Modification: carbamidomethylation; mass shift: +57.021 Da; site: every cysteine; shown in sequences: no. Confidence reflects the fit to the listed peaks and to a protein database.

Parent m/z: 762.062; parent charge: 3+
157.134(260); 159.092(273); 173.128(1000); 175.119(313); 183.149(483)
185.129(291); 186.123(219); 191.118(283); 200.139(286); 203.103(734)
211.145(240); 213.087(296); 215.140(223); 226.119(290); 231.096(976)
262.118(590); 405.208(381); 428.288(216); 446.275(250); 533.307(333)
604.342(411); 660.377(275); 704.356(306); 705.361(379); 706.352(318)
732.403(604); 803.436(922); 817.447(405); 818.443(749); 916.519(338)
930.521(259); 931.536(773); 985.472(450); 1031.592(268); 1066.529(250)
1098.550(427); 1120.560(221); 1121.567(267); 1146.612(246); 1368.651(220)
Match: AFNASHPAQTLTEIAQASGLTR (probable, 90%)
Elemental formula: C98H158N30O33 | Bonds covered: 8 of 21 | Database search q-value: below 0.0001 | Protein match: Transcriptional regulator, IclR family (Rmet_3639, Q1LH65) | Position in protein: 68-89 | Species: Cupriavidus metallidurans | Measured neutral mass: 2283.164 Da
Annotation:
175.119	y1
186.123	y3-H2O^2
191.118	a2
446.275	y4
533.307	y5
604.342	y6
732.403	y7
803.436	y8
916.519	y9
1098.550	y21-NH3^2
1120.560	b11-H2O
1121.567	b11-H2O isotope
1146.612	y11
1368.651	b13
Probably mixed in: TEFNVILAEVGSNK [z=2] - b2 231.096, y4 405.208, y7 704.356, b7 817.447, y9 930.521

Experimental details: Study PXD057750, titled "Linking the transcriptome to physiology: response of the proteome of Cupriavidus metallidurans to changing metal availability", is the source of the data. Species of origin: Cupriavidus metallidurans CH34. Conditions of this sample: medium: Tris-buffered mineral salt medium with sodium gluconate. The proteins had been digested by trypsin. Instrument and fragmentation method: Orbitrap Exploris 480, HCD.